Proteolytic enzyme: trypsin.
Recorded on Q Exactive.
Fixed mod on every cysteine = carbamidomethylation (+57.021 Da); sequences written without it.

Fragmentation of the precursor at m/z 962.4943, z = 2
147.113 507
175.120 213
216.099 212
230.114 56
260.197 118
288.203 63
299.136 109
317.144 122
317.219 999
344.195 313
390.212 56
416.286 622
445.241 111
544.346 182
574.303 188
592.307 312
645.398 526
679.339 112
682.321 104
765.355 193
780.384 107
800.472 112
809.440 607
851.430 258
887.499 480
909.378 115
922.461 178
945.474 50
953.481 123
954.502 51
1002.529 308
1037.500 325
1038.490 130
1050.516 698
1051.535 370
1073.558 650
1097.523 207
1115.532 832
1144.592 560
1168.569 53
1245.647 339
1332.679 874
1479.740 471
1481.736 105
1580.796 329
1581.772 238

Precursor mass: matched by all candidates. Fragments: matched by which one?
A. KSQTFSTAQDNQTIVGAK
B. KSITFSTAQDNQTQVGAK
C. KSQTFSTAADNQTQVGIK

Option C. Compare the matched b and y ions: 13 for A, 1 for B and 22 for C.

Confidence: near certain
Fragment annotation: 147.113 y1, 260.197 y2, 317.219 y3, 416.286 y4, 544.346 y5, 645.398 y6, 887.499 y8, 1002.529 y9, 1073.558 y10, 1144.592 y11, 1245.647 y12, 1332.679 y13, 1479.740 y14, 1580.796 y15, 344.195 b3, 445.241 b4, 592.307 b5, 679.339 b6, 780.384 b7, 851.430 b8, 922.461 b9, 1037.500 b10, 574.303 b5-H2O, 682.321 b13-NH3^2+, 953.481 parent-H2O^2+, 216.099 internal SQ, 230.114 internal QT, 299.136 internal SQT-H2O, 317.144 internal SQT